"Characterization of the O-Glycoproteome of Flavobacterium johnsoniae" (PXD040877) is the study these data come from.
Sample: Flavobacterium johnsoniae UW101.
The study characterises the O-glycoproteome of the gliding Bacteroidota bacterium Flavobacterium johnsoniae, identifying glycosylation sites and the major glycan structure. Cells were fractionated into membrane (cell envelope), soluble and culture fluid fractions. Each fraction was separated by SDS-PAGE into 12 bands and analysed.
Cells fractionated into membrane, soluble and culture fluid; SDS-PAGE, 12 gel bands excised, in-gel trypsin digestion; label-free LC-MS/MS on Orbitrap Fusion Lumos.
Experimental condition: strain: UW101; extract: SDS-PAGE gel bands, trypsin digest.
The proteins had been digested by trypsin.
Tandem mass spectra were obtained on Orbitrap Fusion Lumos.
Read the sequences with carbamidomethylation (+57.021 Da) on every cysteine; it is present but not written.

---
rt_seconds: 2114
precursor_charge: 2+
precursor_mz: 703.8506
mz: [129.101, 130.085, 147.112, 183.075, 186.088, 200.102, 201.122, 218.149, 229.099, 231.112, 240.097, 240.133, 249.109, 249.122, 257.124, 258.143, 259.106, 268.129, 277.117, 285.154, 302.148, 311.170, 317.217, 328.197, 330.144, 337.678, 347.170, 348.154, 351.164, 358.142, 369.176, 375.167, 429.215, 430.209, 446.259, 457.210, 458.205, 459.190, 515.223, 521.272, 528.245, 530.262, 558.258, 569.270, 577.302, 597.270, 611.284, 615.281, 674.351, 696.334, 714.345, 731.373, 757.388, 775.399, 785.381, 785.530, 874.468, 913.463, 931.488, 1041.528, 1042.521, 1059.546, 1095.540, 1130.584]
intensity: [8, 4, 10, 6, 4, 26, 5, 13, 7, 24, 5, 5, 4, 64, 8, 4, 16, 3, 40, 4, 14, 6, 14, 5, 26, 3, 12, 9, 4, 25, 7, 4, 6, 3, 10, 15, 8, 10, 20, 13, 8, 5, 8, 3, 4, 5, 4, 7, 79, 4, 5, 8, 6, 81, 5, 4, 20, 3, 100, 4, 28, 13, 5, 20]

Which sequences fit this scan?
EFAQGVTPMEVAK, probability 99%

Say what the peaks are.
y1 = 147.112, y2 = 218.149, y3 = 317.217, y4 = 446.259, y5 = 577.302, y6 = 674.351, y6^2+ = 337.678, y7 = 775.399, y8 = 874.468, y9 = 931.488, y10 = 1059.546, y11 = 1130.584, b2 = 277.117, b3 = 348.154, y1-18 = 129.101, y1-17 = 130.085, y2-17 = 201.122, y7-18 = 757.388, y10-18 = 1041.528, y10-17 = 1042.521, y10-18^2+ = 521.272, b2-18 = 259.106, b3-18 = 330.144, b4-18 = 458.205, b4-17 = 459.190, b5-18 = 515.223, b6-17 = 615.281, a2 = 249.122, internal-QG = 186.088, internal-AQ = 200.102, internal-PM = 229.099, internal-GVT-18 = 240.133, internal-AQG = 257.124, internal-GVT = 258.143, internal-QGV = 285.154, internal-FAQ = 347.170, internal-PME = 358.142, internal-VTPM = 429.215, internal-PMEV = 457.210, internal-PMEVA = 528.245